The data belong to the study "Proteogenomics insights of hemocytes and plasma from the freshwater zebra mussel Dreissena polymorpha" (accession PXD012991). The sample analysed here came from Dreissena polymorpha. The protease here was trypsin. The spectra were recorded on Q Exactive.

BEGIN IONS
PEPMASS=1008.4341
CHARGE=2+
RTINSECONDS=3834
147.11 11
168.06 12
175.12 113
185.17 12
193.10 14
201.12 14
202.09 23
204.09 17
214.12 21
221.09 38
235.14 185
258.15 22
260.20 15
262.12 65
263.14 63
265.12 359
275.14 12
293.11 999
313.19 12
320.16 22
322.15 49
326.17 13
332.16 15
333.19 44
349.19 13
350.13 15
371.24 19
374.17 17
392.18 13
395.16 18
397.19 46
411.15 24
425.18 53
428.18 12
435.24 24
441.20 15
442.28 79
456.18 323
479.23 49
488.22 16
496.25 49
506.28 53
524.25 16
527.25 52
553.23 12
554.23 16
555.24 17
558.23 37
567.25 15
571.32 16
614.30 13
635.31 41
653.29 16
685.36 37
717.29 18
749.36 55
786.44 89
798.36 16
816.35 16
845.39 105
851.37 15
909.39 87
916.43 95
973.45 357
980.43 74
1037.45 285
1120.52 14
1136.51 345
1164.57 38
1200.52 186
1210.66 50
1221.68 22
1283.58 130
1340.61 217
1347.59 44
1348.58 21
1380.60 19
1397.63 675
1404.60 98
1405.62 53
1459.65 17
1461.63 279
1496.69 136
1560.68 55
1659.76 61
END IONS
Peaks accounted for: y1 175.12, int. YG-CO 193.10, int. VGG 214.12, int. YG 221.09, int. YV-CO 235.14, y2-CH4SO 258.15, int. GGF 262.12, int. YV 263.14, a2 265.12, b2 293.11, int. YVG 320.16, y2 322.15, int. ALM[Oxidation] 332.16, y3-CH4SO 371.24, int. EYV-H2O 374.17, int. EYV 392.18, int. GGFY 425.18, a3 428.18, y3 435.24, y4-CH4SO 442.28, b3 456.18, y4 506.28, a4 527.25, b4 555.24, y5-CH4SO 571.32, y5 635.31, y6-CH4SO 685.36, y6 749.36, b7 816.35, y7-CH4SO 845.39, y7 909.39, y8-CH4SO 916.43, y9-CH4SO 973.45, y8 980.43, y9 1037.45, y10-CH4SO 1136.51, y10 1200.52, y11-CH4SO 1283.58, y12-CH4SO 1340.61, y11 1347.59, y13-CH4SO 1397.63, y12 1404.60, y13 1461.63, y14-CH4SO 1496.69, y14 1560.68, y15-CH4SO 1659.76
Peptide call: YEYVGGFYGAC[Carbamidomethyl]NEALM[Oxidation]R (prob. 99%)
Modified residues: carbamidomethylation on C11 and oxidation on M16; Formula: C89H126N22O28S2; Monoisotopic mass: 2014.8553 Da; Precursor error: -0.8 ppm; Bonds covered: 15 of 16; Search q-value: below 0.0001; Protein match: Dipeptidyl peptidase 1 (DPMN_120443, A0A9D4JS42); Taxon: Dreissena polymorpha